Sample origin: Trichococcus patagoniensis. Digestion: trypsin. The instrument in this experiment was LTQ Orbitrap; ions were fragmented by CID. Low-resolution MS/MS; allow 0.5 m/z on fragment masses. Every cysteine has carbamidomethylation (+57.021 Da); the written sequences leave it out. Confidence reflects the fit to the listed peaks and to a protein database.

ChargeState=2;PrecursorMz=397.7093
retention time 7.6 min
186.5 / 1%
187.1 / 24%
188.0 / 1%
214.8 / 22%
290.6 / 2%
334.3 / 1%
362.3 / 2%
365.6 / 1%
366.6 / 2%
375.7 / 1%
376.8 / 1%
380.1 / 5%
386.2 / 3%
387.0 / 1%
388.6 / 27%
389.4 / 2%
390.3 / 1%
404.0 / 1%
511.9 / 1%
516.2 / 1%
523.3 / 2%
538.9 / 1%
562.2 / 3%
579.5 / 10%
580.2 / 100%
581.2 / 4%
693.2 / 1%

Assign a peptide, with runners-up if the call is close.
  TLGTQM[+15.9949]K, fairly confident

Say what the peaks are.
580.2 y5, 388.6 prec-H2O++, 187.1 a2, 214.8 b2, 581.2 y5 iso1, 562.2 y5-H2O, 523.3 y4